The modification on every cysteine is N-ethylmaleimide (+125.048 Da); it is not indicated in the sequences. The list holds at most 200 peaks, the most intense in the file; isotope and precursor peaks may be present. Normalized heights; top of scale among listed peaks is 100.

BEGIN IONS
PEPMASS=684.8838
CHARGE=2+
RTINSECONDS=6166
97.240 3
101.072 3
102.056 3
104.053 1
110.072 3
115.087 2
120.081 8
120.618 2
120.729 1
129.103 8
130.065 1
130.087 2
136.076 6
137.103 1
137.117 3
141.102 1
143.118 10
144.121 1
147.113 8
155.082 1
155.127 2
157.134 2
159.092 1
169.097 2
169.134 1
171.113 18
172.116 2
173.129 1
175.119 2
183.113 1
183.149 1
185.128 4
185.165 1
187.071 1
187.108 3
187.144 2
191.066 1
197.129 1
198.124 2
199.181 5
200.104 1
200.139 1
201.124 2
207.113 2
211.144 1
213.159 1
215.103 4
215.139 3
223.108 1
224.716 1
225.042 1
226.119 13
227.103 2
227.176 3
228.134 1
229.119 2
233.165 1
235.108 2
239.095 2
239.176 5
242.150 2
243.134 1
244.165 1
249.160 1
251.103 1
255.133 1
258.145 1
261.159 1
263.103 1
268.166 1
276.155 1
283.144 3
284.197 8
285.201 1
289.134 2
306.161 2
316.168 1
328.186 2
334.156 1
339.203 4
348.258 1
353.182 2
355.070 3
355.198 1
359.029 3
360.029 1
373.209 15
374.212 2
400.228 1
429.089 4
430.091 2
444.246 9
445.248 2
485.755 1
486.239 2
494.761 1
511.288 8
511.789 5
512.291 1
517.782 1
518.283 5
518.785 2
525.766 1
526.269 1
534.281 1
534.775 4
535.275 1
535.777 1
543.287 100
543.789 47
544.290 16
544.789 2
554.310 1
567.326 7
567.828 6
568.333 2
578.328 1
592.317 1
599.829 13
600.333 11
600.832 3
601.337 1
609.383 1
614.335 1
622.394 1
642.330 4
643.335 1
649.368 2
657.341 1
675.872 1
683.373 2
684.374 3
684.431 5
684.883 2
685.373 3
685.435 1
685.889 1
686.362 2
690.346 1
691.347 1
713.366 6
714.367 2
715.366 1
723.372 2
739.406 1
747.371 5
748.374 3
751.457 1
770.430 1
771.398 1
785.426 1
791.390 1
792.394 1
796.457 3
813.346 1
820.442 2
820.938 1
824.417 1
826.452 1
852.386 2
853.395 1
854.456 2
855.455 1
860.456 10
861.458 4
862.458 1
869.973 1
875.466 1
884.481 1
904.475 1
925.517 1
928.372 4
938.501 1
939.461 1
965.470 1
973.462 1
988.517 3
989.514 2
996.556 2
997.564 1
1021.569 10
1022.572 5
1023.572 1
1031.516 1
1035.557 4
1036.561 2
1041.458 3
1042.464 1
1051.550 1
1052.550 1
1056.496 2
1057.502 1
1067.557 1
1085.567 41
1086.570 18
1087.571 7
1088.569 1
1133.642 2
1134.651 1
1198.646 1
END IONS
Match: GLLPQLM[+15.9949]GVAPEK, probability 99%
Bond coverage: 10 of 12
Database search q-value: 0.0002
Fragment ions:
ion	m/z
y10(2+)	543.29
y10(2+)+i	543.79
y10	1085.57
b2	171.11
y10+i	1086.57
y10(2+)+2i	544.29
y3	373.21
int(PQ)	226.12
y11(2+)	599.83
y11(2+)+i	600.33
y10-64	1021.57
a2	143.12
y8	860.46
y4	444.25
b3	284.20
y10-64(2+)	511.29
y1	147.11
y1-18	129.10
y10+2i	1087.57
y11-64(2+)	567.83
int(LL-28)	199.18
y7	747.37
y10-64+i	1022.57
y10-64(2+)+i	511.79
int(LPQ)	339.20
int(PQLM[+15.9949]GV)	642.33
y10-17(2+)	534.78
y8+i	861.46
int(LL)	227.18
Imm-Q	101.07
y11(2+)+2i	600.83
Imm-E	102.06
y9	988.52
y8-64	796.46
y7+i	748.37
prec(2+)	684.88
y3+i	374.21
int(PE)	227.10
y1-17	130.09
int(PQ-28)	198.12
y11-64(2+)+i	568.33
y4+i	445.25
y10(2+)+3i	544.79
b2+i	172.12
b10	996.56
y7-64	683.37
y9+i	989.51
int(AP)	169.10
int(PQLM[+15.9949])	486.24
int(QL)	242.15
int(AP-28)	141.10
b10+i	997.56
y11(2+)+3i	601.34
Imm-M	104.05
y10-17(2+)+i	535.28
int(LP)	211.14
int(GVA)	228.13
y10-18(2+)	534.28
y2-18	258.15
y10-64+2i	1023.57
y9-18(2+)	485.76
int(LP-28)	183.15
y3-18	355.20
y2	276.16
prec-18(2+)	675.87
b6	622.39
b9	925.52
y10-64(2+)+2i	512.29
y9(2+)	494.76
y10+3i	1088.57
y11	1198.65
y8+2i	862.46
y10-17(2+)+2i	535.78
y10-18	1067.56
int(VAP)	268.17
y11-64	1134.65
b3+i	285.20
a2+i	144.12
b8	826.45
int(PQLM[+15.9949]GV)+i	643.34

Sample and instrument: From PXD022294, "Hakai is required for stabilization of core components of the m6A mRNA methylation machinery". Taxon: Drosophila melanogaster. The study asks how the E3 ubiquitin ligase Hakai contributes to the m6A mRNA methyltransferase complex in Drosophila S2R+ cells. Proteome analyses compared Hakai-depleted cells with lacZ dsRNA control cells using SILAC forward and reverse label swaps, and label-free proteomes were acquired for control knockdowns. Conditions of this sample: strain: S2R+; material: cells; silac mix: Hakai knockdown (heavy) vs lacZ control knockdown (light), forward. Peptides were produced with trypsin as the protease. Measured on Q Exactive Plus (HCD).